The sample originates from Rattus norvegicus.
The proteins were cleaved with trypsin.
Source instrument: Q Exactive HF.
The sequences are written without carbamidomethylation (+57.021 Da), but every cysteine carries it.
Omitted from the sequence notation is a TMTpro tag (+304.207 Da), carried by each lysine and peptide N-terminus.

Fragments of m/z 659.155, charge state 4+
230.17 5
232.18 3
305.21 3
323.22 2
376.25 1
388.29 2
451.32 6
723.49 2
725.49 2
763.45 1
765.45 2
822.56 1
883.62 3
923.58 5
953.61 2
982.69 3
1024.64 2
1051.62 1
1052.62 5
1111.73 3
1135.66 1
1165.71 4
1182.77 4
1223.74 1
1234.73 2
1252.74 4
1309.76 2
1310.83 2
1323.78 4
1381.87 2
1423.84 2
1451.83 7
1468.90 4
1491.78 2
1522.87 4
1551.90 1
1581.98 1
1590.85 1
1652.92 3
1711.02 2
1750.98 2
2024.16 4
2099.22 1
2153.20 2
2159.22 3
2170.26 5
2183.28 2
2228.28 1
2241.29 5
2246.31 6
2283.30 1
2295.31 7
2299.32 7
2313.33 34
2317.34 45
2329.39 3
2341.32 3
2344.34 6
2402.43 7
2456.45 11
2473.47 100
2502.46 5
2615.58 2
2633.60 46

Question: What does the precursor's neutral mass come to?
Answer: The expression (m/z − 1.00728) × 4 evaluates to 2632.591 Da.

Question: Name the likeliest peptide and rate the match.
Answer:
1. AKDELSAQAEVKK | 99%

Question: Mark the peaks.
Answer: intact tag (305.21); b1 (376.25); y1 (451.32); y2 (883.62); b3 (923.58); y3 (982.69); b4 (1052.62); y4 (1111.73); b5 (1165.71); y5 (1182.77); b6-H2O (1234.73); b6 (1252.74); y6 (1310.83); b7 (1323.78); y7 (1381.87); a8 (1423.84); b8 (1451.83); y8 (1468.90); b9 (1522.87); y9 (1581.98); y10 (1711.02); b11 (1750.98); b12 (2183.28); p (2633.60)

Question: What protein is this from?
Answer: Spectrin beta chain, non-erythrocytic 2 (Sptbn2, Q9QWN8), residues 1617 to 1629.

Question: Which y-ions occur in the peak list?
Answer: y1, y2, y3, y4, y5, y6, y7, y8, y9 and y10.